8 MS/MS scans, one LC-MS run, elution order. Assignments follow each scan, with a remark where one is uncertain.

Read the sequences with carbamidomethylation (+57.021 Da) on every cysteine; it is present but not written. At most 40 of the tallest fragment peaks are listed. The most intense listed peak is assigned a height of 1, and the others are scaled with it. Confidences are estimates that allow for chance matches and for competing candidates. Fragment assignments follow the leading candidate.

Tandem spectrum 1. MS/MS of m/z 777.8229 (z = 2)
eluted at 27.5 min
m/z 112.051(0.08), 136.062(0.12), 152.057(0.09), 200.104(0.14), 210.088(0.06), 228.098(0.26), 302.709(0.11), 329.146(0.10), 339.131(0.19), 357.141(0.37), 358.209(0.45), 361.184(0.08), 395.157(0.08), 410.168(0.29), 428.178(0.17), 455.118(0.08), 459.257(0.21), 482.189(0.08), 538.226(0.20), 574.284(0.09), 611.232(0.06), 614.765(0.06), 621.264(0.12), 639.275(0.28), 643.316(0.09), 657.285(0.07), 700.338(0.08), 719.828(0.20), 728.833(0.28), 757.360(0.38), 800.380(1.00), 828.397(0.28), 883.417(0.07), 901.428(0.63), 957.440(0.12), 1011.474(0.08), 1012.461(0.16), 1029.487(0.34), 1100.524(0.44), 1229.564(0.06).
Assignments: 358.209 y3, 459.257 y4, 574.284 y5, 800.380 y7, 901.428 y8, 1029.487 y9, 1100.524 y10, 1229.564 y11, 455.118 b4, 883.417 y8-H2O, 1011.474 y9-H2O, 1012.461 y9-NH3, 228.098 b3-H3PO4, 357.141 b4-H3PO4, 428.178 b5-H3PO4, 657.285 b7-H3PO4, 728.833 precursor-H3PO4++, 200.104 internal AQ, 329.146 internal EAQ
Likeliest peptide: SS[Phospho]AEAQTPEDTPNK
P(correct): 0.60
Alternative assignments: S[Phospho]SAEAQTPEDTPNK, probability 0.40
The fragments leave the site open.

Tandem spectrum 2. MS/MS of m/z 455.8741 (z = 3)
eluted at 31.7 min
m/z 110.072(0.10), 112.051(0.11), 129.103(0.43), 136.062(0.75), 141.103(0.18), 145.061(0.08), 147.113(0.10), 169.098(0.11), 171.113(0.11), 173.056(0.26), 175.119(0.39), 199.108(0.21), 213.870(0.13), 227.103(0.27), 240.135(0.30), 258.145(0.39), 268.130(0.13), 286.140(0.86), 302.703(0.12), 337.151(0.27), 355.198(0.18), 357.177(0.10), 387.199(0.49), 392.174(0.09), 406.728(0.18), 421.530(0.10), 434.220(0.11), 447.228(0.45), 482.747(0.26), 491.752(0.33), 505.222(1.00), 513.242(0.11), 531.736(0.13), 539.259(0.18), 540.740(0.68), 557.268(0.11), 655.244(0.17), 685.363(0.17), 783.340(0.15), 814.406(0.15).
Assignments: 175.119 y1, 387.199 y3, 655.244 y5, 783.340 y6, 392.174 y6++, 505.222 y8++, 540.740 y9++, 173.056 b2, 286.140 b3, 357.177 b4, 557.268 y5-H3PO4, 685.363 y6-H3PO4, 814.406 y7-H3PO4, 491.752 y9-H3PO4++, 531.736 y9-H2O++, 268.130 b3-H2O, 145.061 a2, 258.145 a3, 141.103 internal AP-CO, 169.098 internal AP, 171.113 internal GL, 199.108 internal PE-CO, 227.103 internal PE, 355.198 internal PEK
Likeliest peptide: DGLAPEKTS[Phospho]PDR
P(correct): 0.90
Alternative assignments: DGLAPEKT[Phospho]SPDR, probability 0.10
The fragments leave the site open.
PTMs: phosphorylation on S9; Elemental formula: C53H89N16O24P

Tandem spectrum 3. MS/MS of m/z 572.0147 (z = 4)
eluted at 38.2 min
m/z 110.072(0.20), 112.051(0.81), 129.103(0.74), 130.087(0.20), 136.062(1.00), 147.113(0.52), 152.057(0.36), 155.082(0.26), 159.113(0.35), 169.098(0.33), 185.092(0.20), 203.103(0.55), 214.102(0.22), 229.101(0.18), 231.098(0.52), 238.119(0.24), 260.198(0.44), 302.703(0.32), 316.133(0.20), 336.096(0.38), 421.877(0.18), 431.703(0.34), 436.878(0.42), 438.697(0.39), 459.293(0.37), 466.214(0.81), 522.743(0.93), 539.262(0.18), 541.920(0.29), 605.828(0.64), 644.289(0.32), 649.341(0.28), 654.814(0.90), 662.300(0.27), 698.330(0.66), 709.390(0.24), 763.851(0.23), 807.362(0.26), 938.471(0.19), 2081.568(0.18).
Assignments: 147.113 y1, 459.293 y4, 938.471 y8, 654.814 y12++, 436.878 y12+++, 698.330 y13++, 763.851 y14++, 541.920 y15+++, 231.098 b2, 662.300 b7, 129.103 y1-H2O, 130.087 y1-NH3, 605.828 y12-H3PO4++, 649.341 y13-H3PO4++, 644.289 b7-H2O, 203.103 a2, 316.133 internal PMS
Likeliest peptide: TESVTSGPMSPEGSPSKS[Phospho]PSKK
P(correct): 0.65
Alternative assignments: TESVTSGPMSPEGSPS[Phospho]KSPSKK, probability 0.15; TESVTSGPMSPEGS[Phospho]PSKSPSKK, probability 0.05
The fragments leave the site open.

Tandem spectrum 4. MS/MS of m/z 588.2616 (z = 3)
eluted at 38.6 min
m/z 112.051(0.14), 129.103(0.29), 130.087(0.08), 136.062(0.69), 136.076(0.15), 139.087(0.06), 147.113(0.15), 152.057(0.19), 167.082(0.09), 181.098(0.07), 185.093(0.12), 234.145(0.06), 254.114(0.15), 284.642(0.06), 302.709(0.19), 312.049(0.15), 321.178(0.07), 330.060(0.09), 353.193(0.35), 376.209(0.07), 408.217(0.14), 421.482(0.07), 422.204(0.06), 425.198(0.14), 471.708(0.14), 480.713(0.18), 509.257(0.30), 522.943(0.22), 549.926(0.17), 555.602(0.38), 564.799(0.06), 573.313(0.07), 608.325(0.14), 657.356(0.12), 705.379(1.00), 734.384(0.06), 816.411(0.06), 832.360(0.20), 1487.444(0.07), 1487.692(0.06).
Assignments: 147.113 y1, 234.145 y2, 321.178 y3, 509.257 y5, 608.325 y6, 705.379 y7, 353.193 y7++, 573.313 y11++, 129.103 y1-H2O, 130.087 y1-NH3, 816.411 y8-NH3, 408.217 y8-H2O++, 564.799 y11-NH3++, 657.356 y13-H3PO4++, 167.082 b2-H3PO4, 254.114 b3-H3PO4, 832.360 b8-H3PO4, 480.713 b9-H3PO4++, 555.602 precursor-H3PO4+++, 185.093 internal PS
Likeliest peptide: S[Phospho]PSVS[Phospho]PSKQPVSTSSK
P(correct): 0.60
Alternative assignments: SPS[Phospho]VS[Phospho]PSKQPVSTSSK, probability 0.40
The fragments leave the site open.

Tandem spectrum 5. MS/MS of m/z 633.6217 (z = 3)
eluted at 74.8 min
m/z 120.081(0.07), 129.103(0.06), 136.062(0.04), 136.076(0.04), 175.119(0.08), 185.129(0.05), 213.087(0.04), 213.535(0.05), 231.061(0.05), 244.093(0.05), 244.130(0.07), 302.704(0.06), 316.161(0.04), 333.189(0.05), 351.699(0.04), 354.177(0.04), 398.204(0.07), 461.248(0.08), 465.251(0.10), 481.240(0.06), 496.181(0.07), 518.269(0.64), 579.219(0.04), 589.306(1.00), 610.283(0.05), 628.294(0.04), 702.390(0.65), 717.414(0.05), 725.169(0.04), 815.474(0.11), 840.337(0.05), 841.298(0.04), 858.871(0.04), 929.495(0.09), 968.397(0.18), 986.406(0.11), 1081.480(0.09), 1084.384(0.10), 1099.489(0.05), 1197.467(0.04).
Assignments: 175.119 y1, 333.189 y3, 461.248 y4, 518.269 y5, 589.306 y6, 702.390 y7, 351.699 y7++, 815.474 y8, 496.181 b4, 841.298 b7, 1084.384 b9, 1197.467 b10, 316.161 y3-NH3, 398.204 b4-H3PO4, 579.219 b5-H2O, 628.294 b6-H3PO4, 986.406 b9-H3PO4, 1099.489 b10-H3PO4, 185.129 internal IA, 231.061 internal DD, 244.093 internal DQ
Likeliest peptide: TS[Phospho]VQTEDDQLIAGQSAR
P(correct): 0.60
Alternative assignments: T[Phospho]SVQTEDDQLIAGQSAR, probability 0.35
The fragments leave the site open.

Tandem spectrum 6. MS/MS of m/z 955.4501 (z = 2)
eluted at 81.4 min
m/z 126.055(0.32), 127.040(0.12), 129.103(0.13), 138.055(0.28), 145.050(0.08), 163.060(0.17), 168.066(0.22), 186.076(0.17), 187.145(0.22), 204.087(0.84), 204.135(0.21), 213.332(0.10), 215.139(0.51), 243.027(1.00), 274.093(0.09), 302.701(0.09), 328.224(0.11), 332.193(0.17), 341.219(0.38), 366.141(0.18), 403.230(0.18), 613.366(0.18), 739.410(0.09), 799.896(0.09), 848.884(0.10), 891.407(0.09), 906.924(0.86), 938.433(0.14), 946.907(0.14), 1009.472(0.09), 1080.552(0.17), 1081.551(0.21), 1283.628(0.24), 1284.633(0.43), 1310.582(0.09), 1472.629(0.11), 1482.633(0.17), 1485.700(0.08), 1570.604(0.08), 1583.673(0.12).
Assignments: 204.135 y2, 332.193 y3, 403.230 y4, 613.366 y6, 938.433 y9, 1009.472 y10, 215.139 b2, 328.224 b3, 129.103 y1-H2O, 739.410 y8-H3PO4, 187.145 a2
Likeliest peptide: TLLTGDGGGEATGS[Phospho]PLAQGK
P(correct): 0.90
PTMs: phosphorylation on S14; Elemental formula: C76H129N22O33P

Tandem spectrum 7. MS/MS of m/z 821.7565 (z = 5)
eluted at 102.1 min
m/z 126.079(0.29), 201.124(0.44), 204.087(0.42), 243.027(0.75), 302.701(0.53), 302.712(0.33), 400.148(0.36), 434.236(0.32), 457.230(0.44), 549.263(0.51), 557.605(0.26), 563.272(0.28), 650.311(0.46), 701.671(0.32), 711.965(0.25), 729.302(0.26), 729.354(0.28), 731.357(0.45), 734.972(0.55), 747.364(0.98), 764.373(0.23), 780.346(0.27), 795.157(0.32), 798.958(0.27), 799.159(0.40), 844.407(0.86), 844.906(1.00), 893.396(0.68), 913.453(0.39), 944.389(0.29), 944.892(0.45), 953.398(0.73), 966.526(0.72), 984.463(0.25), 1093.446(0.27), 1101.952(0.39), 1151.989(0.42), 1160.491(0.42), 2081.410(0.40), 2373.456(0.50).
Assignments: 434.236 y4, 549.263 y5, 650.311 y6, 747.364 y7, 780.346 y15++, 893.396 y17++, 953.398 b17++, 711.965 b19+++, 1160.491 b21++, 729.354 y7-H2O, 731.357 y15-H3PO4++, 944.389 b17-H2O++, 944.892 b17-NH3++, 1101.952 b20-H2O++, 1151.989 b21-NH3++
Likeliest peptide: EEMGHLMQAEDTSHHTAPMSVPEPHAATAS[Phospho]PPTDGTTR
P(correct): 0.90
PTMs: phosphorylation on S30; Elemental formula: C166H259N50O64PS3

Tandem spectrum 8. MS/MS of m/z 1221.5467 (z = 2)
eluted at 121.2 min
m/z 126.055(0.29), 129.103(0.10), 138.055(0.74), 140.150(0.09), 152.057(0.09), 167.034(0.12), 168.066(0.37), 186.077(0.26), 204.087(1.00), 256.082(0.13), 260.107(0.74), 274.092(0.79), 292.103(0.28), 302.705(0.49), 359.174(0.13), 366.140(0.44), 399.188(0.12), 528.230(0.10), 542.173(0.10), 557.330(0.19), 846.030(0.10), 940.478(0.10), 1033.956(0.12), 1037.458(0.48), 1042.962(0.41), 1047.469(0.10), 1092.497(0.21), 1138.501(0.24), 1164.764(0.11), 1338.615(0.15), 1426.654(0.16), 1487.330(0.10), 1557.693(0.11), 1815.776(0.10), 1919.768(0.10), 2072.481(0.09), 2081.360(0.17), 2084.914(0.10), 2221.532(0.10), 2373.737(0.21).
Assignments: 557.330 y5, 1037.458 y9, 1138.501 y10, 1338.615 y12, 260.107 b2, 359.174 b3, 129.103 y1-H2O, 1033.956 y19-NH3++, 399.188 internal PTAE, 528.230 internal PTAEE
Likeliest peptide: MQVPTAEEMSSLTPESS[Phospho]PELAK
P(correct): 0.70
Alternative assignments: MQVPTAEEMSSLTPES[Phospho]SPELAK, probability 0.15
The fragments leave the site open.

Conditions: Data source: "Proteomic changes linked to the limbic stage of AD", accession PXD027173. Taxon: Homo sapiens. The sample: material: brain tissue, hippocampal formation; clinical group: Alzheimer's disease (Braak stage III-IV); extract: Fe(III)-IMAC phosphopeptide enrichment. Proteolysis was carried out with trypsin. The mass spectrometer used was Q Exactive HF, with HCD as the fragmentation method.